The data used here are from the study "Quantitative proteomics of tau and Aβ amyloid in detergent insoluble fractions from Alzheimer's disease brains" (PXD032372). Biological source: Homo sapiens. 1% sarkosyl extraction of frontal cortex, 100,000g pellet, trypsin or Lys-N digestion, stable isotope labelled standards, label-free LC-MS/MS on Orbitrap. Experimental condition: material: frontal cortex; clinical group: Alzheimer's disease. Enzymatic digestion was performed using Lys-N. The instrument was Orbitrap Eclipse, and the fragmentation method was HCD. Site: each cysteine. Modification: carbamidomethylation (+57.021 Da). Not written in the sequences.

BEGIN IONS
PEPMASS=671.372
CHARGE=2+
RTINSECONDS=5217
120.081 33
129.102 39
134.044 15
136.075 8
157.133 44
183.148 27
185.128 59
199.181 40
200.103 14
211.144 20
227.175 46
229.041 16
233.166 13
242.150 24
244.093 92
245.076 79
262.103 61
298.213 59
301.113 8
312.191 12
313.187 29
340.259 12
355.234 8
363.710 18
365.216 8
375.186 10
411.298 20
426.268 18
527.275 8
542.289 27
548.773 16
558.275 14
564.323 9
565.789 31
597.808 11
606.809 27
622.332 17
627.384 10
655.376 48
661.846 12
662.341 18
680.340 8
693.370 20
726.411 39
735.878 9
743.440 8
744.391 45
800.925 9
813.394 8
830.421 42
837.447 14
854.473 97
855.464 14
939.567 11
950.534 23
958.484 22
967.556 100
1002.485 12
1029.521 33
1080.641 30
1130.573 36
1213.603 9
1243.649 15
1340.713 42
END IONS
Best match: KDNALLAQLIQD (firm)
Theoretical neutral mass: 1340.7300 Da
Share of listed intensity explained: 45%
Bond coverage: 7 of 11
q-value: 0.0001
From protein: Syntaxin-binding protein 1 (STXBP1, P61764)
Neutral mass: 1340.729 Da
Peak assignments:
967.556 b(9)
854.473 b(8)
244.093 y(2)-H2O
245.076 y(2)-NH3
262.103 y(2)
298.213 int(ALL)
655.376 b(6)
726.411 b(7)
1080.641 b(10)
313.187 int(LAQ)
542.289 b(5)
950.534 b(9)-NH3
363.710 b(7)++
426.268 int(LLAQ)
134.044 y(1)
837.447 b(8)-NH3
627.384 a(6)
375.186 y(3)
355.234 int(QLI)
301.113 int(DNA)